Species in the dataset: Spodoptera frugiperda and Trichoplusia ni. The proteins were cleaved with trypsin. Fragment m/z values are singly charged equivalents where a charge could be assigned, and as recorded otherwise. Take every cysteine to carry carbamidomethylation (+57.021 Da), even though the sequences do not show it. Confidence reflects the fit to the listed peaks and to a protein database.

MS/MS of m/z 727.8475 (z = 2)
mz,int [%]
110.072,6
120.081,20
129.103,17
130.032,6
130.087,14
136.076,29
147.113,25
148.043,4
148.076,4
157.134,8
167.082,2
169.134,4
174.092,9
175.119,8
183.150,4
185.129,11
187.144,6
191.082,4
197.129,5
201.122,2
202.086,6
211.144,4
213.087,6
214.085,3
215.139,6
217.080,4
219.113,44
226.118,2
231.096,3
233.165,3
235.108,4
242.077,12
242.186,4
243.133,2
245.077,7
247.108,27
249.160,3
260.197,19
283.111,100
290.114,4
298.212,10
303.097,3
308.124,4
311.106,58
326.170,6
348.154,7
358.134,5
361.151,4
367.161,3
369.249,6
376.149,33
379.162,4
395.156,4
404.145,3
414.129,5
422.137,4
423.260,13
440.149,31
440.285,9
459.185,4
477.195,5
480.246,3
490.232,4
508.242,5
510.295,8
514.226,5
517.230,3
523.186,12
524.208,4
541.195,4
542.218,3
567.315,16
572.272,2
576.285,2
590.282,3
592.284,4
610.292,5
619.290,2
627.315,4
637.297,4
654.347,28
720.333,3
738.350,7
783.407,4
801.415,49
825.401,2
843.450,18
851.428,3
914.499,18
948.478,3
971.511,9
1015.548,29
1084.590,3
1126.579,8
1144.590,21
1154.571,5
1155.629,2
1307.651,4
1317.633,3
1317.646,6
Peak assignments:
- y1 +K, 147.11
- y2 +L, 260.20
- y3 +Y, 423.26
- y4 +S, 510.30
- y5 +G, 567.32
- y6 +S, 654.35
- y7 +F, 801.42
- y8 +I, 914.50
- y9 +T, 1015.55
- y10 +E, 1144.59
- y11 +Y, 1307.65
- b2 +M[+15.9949]Y, 311.11
- b3 +E, 440.15
- b4 +T, 541.20
- y1-18, 129.10
- y1-17, 130.09
- y2-18, 242.19
- y7-18, 783.41
- y10-18, 1126.58
- b2-64, 247.11
- b3-64, 376.15
- b3-18, 422.14
- b4-18, 523.19
- b5-64, 590.28
- a2, 283.11
- int(TI-28), 187.14
- int(TI-18), 197.13
- int(ET-18), 213.09
- int(TI), 215.14
- int(ET), 231.10
- int(FS), 235.11
- int(GSY-18), 290.11
- int(GSY), 308.12
- int(FSGS), 379.16
- int(SGSY), 395.16
- Imm-F, 120.08
- Imm-Y, 136.08
Peptide: M[+15.9949]YETIFSGSYLK
Reliability: confident, 99%
PTMs: oxidation on M1 | Chemical formula: C67H99N13O21S | Calculated monoisotopic mass: 1453.6799 Da | Explained intensity: 65% | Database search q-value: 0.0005 | From protein: Interferon-related developmental regulator 1 isoform X1 (LOC118280524, A0A2H1V9B4) | Organism: Spodoptera frugiperda